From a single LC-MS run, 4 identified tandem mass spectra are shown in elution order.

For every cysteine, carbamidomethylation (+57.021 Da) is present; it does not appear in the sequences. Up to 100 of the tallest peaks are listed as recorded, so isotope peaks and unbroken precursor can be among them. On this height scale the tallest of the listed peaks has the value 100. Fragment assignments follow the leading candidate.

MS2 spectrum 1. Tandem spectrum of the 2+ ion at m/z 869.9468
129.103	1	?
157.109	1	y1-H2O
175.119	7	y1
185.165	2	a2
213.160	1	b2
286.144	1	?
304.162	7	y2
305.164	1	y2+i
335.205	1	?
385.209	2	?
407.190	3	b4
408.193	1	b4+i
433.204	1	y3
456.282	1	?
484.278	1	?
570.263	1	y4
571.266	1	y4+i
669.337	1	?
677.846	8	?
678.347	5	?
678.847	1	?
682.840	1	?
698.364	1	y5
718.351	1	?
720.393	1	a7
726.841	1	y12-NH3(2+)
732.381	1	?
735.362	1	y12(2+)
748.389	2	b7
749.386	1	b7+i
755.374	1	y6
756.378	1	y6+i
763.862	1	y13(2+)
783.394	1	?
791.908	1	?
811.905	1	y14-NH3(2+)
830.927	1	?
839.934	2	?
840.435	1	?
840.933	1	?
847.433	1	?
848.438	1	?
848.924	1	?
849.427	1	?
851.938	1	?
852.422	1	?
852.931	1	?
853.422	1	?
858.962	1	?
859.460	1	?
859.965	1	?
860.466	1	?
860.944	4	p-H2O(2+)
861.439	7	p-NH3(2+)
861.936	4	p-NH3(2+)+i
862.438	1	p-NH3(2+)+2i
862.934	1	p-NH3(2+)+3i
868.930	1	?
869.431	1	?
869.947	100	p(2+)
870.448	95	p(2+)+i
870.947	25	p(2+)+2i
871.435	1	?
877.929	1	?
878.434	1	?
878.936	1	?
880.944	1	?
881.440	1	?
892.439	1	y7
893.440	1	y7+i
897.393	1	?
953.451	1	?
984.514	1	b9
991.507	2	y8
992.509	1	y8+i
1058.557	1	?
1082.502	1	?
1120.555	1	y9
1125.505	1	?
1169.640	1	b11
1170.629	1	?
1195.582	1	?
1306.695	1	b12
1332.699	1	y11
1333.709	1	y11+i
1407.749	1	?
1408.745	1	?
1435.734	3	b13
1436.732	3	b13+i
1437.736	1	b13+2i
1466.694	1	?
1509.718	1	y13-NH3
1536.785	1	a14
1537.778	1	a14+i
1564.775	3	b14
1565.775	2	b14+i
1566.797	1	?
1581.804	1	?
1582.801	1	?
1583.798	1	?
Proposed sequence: VLGDVIEVHGKHEER with a sodium ion in place of a proton (+21.982 Da) (unlocalised) (confidence 90%)
From protein: Alpha-crystallin B chain (CRYAB, P02511)

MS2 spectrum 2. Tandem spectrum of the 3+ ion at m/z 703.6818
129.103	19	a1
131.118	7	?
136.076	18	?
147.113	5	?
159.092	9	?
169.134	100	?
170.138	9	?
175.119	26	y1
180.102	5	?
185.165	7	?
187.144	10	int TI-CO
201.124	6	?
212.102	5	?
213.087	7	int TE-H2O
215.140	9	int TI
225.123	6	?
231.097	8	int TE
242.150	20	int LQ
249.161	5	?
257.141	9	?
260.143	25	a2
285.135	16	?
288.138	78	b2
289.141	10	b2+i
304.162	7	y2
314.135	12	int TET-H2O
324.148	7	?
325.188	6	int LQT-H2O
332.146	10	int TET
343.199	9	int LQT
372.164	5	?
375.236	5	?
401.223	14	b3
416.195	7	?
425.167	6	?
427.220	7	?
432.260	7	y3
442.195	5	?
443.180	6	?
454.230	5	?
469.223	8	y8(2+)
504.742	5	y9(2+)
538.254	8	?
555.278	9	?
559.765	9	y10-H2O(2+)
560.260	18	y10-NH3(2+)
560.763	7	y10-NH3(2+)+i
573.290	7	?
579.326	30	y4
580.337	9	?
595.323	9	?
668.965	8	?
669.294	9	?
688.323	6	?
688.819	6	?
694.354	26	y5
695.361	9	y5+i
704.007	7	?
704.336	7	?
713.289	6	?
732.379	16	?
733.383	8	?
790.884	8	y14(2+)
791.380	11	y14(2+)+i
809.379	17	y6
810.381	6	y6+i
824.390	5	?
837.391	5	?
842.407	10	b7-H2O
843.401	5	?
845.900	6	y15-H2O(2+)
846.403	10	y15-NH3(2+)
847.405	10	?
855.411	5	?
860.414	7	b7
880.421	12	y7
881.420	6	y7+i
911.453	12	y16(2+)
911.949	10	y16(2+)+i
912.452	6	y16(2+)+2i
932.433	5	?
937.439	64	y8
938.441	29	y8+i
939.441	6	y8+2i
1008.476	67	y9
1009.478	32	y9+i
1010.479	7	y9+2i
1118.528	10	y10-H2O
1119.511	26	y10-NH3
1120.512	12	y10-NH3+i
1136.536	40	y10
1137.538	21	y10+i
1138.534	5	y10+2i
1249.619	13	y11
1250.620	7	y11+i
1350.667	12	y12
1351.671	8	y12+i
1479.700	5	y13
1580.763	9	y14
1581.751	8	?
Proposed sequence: [Carbamyl]-LMLQTETIQAGADDFKER (confidence 85%) or something unlisted (confidence 15%)
Modified residues: carbamylation on the N-terminus; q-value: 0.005; From protein: Phakinin (BFSP2, Q13515); Order not fixed by the main ion series: L1-M2

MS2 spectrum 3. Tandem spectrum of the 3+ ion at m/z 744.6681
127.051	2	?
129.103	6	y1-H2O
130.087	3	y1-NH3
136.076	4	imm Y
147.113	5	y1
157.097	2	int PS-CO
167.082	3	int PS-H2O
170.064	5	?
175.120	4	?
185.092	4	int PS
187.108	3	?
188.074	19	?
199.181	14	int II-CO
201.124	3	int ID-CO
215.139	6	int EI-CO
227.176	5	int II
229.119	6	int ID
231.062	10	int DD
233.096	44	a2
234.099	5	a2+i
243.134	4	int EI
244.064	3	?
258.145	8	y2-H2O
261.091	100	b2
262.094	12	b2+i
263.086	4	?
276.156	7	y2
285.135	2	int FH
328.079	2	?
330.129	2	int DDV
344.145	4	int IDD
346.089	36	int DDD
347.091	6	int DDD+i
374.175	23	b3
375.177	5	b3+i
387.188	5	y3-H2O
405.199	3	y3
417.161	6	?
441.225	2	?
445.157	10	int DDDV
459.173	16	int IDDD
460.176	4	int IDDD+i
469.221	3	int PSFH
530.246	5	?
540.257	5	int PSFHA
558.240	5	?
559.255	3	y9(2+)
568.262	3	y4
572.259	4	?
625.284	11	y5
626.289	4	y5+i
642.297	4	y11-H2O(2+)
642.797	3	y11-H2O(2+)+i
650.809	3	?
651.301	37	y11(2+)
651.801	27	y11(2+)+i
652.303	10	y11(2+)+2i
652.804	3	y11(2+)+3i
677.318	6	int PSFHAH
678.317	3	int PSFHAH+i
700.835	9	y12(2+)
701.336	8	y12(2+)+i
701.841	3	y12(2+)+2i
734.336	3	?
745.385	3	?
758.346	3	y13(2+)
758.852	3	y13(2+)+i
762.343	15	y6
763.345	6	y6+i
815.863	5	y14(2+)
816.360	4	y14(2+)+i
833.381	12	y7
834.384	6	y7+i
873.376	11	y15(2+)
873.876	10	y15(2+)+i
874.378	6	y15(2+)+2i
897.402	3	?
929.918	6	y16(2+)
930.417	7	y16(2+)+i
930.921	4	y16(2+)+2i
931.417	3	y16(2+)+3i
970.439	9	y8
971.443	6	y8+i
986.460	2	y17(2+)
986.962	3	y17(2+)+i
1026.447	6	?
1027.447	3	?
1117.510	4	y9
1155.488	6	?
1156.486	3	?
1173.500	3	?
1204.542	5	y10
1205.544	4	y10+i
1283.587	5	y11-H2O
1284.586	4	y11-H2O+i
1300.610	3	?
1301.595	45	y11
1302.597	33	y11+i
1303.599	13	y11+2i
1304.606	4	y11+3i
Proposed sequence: MEIIDDDVPSFHAHGYQ[Deamidated]EK (confidence 99%)
Modified residues: deamidation on Q17; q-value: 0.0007; From protein: Beta-crystallin B2 (CRYBB2, P43320); Order not fixed by the main ion series: M1-E2

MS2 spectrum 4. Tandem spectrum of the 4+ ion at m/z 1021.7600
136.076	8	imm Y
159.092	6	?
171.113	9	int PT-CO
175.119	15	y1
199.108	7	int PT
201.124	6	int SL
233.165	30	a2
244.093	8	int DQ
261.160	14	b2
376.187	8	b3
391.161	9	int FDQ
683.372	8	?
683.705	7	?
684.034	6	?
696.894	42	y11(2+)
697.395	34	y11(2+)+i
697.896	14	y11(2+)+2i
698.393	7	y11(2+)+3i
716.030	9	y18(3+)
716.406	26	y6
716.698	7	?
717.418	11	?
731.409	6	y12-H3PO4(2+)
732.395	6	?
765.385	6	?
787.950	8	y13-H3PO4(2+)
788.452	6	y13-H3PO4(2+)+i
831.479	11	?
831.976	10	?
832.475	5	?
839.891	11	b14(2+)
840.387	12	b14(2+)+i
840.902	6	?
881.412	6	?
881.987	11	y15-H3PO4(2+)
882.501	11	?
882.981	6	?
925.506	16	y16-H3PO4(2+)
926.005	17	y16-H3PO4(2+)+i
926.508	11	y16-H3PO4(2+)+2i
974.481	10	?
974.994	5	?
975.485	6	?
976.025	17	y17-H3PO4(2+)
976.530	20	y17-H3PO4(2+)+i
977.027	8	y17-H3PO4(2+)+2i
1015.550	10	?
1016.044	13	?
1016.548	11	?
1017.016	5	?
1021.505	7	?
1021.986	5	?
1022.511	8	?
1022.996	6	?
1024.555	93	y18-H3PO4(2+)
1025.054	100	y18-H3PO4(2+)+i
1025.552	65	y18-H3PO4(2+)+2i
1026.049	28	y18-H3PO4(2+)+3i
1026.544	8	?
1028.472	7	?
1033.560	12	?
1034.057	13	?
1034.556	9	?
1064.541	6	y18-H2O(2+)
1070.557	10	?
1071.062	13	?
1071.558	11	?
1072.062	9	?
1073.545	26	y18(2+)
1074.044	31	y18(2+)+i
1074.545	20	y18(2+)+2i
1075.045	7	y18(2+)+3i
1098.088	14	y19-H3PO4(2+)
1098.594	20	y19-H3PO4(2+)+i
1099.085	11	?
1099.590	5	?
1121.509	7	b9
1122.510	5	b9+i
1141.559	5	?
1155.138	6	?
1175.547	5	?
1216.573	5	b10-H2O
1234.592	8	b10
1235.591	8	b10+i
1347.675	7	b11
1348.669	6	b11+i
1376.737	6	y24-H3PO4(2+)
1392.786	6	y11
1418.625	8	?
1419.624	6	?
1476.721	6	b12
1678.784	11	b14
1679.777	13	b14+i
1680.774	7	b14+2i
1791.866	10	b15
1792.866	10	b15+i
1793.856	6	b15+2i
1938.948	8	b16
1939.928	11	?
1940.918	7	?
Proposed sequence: LFDQFFGEHLLESDLFPTSTSLS[Phospho]PFYLRPPSFLR (confidence 90%) or LFDQFFGEHLLESDLFPTSTS[Phospho]LSPFYLRPPSFLR (confidence 5%)
The site of the modification is ambiguous.
Modified residues: phosphorylation on S23; From protein: Alpha-crystallin B chain (CRYAB, P02511); Order not fixed by the main ion series: L1-F2, Q4-H9, S13-D14, P17-S23, P24-R28, P29-L33

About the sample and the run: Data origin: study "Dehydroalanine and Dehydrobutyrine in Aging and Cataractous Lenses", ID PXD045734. The biological material was derived from Homo sapiens. The study quantifies dehydroalanine and dehydrobutyrine modifications on human lens proteins as a function of donor age and age-related nuclear cataract. Lenses from donors of different age groups, with or without cataract, were dissected into regions and fractionated by solubility before label-free proteomics. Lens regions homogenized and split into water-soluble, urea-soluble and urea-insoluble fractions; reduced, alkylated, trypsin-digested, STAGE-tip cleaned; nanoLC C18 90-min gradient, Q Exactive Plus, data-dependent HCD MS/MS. The sample: material: lens fiber cells; extract: urea-soluble fraction. Proteins were cut into peptides with trypsin. Spectra were acquired by HCD fragmentation.